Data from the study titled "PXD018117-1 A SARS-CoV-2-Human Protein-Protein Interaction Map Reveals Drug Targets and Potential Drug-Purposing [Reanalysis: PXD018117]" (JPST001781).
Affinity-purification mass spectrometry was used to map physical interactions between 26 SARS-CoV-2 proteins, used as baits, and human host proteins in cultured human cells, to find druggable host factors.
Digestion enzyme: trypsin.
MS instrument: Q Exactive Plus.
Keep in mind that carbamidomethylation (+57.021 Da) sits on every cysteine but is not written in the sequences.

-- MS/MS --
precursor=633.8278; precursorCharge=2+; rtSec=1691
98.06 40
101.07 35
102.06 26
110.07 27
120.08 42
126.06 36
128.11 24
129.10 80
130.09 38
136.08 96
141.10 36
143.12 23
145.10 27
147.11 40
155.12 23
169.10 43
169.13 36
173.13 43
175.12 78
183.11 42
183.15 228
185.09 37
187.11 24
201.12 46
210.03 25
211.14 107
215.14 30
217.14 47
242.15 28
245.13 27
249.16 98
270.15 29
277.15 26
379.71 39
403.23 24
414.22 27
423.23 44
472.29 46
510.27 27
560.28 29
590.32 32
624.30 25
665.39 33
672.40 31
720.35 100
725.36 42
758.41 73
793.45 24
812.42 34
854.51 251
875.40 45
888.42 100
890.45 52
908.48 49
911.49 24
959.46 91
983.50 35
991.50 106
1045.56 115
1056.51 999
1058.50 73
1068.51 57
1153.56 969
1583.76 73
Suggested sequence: LPPAYTNSFTR
Estimated probability: 0.99
Modified residues: none; Chemical formula: C58H87N15O17; Theoretical neutral mass: 1265.6404 Da; Precursor error: +0.5 ppm; Explained intensity: 54%; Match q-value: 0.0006; Neutral mass: 1265.641 Da; Residues the ladder does not order: T6-N7, S8-T10
Assignments: {"imm(F)": 120.08, "imm(Y)": 136.08, "PA-CO internal": 141.10, "PA internal": 169.10, "y1+": 175.12, "a2+": 183.15, "b2+": 211.14, "y4+": 510.27, "y6+": 725.36, "y7+": 888.42, "y8+": 959.46, "y9+": 1056.51, "y10+": 1153.56}